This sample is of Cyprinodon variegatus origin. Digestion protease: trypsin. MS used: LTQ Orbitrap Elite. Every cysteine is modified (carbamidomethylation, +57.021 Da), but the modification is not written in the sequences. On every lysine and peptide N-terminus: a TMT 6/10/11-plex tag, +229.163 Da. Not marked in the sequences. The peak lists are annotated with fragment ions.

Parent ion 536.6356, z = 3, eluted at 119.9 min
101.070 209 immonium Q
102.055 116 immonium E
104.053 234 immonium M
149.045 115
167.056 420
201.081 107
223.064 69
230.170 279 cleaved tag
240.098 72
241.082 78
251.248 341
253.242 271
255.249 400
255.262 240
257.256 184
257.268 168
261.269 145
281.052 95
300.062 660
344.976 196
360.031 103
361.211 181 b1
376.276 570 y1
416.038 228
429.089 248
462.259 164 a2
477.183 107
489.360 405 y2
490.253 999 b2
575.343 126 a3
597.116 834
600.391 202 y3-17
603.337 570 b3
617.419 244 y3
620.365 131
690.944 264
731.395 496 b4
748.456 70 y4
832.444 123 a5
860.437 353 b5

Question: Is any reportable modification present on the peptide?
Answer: No, nothing to report.

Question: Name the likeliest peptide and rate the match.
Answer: MEIQEMQLK (confidence 99%)

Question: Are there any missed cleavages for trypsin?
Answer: Missed cleavages: none.

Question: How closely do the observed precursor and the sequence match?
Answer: The m/z calculates to 536.6349, so the error is +1.3 ppm.